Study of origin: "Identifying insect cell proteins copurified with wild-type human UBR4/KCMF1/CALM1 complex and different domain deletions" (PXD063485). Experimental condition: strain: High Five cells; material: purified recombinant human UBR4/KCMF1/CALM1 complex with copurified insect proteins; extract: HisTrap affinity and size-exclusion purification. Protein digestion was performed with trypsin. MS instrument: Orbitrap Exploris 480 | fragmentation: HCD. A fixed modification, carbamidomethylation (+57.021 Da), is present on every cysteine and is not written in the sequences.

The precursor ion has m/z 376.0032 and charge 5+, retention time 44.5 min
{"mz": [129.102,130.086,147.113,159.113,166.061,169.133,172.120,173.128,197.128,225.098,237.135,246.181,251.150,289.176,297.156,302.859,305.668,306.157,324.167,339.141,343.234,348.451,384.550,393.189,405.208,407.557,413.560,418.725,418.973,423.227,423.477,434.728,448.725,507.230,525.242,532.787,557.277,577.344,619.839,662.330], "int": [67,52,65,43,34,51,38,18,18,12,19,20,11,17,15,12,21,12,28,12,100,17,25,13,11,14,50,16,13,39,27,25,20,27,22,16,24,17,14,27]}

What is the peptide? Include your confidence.
SVHSNLSIRSMSPHPVK, 99%

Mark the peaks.
y(1): 147.113
y(2): 246.181
y(3): 343.234
y(3)++: 172.120
y(5): 577.344
y(5)++: 289.176
y(10)+++: 384.550
y(11)++: 619.839
y(11)+++: 413.560
b(3): 324.167
b(5): 525.242
y(1)-H2O: 129.102
y(1)-NH3: 130.086
b(3)-H2O: 306.157
b(4)-H2O: 393.189
b(5)-H2O: 507.230
a(2): 159.113
int PV-CO: 169.133
int PV: 197.128
int HS: 225.098
int VH: 237.135
int HSN: 339.141

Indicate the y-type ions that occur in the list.
y1, y2, y3, y5, y10 and y11.

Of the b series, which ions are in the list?
b3 and b5.

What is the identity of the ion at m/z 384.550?
What appears at m/z 384.550 is y(10)+++, namely the last 10 residues (IRSMSPHPVK), charge 3+.